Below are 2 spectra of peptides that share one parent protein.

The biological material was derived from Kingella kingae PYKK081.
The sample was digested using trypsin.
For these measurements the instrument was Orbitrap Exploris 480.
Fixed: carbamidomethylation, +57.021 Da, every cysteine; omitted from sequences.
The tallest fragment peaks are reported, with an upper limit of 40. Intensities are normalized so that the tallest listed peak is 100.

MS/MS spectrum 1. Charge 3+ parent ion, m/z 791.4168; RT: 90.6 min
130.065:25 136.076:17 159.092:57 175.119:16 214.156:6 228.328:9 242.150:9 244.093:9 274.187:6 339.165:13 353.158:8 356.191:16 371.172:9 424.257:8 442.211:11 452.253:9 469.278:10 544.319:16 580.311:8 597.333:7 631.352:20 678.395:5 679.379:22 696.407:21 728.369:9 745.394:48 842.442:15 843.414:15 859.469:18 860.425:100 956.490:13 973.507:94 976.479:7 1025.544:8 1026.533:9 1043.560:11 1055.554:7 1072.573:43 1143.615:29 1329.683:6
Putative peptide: QLNIQVYPSWAVLDNSGNVVR, 0.99
Ions assigned: 175.119 y1, 274.187 y2, 544.319 y5, 631.352 y6, 745.394 y7, 860.425 y8, 973.507 y9, 1072.573 y10, 1143.615 y11, 1329.683 y12, 242.150 b2, 356.191 b3, 469.278 b4, 597.333 b5, 696.407 b6, 859.469 b7, 1043.560 b9, 728.369 y7-17, 956.490 y9-17, 1055.554 y10-17, 339.165 b3-17, 452.253 b4-17, 580.311 b5-17, 678.395 b6-18, 679.379 b6-17, 842.442 b7-17, 1025.544 b9-18, 1026.533 b9-17, 214.156 a2, 353.158 internal PSW-18, 371.172 internal PSW, 442.211 internal PSWA, 136.076 imm. Y, 159.092 imm. W

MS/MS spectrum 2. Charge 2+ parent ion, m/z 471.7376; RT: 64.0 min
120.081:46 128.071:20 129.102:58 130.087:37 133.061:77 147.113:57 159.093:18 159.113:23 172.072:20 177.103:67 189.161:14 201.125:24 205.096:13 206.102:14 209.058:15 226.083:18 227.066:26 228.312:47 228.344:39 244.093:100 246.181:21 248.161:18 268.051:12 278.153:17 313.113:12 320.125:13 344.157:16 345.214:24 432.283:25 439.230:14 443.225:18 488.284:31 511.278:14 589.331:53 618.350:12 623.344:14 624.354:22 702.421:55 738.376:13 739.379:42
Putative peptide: GFDLATYR, 0.95
Ions assigned: 439.230 y3, 623.344 y5, 738.376 y6, 443.225 y7^2, 205.096 b2, 320.125 b3, 177.103 a2, 120.081 imm. F

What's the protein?
Multifunctional fusion protein (msrAB, A0AAX2IZY8).

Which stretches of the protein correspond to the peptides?
QLNIQVYPSWAVLDNSGNVVR (138-158), GFDLATYR (374-381).

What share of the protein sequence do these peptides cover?
The peptides include 29 of the 524 residues of the protein (6%).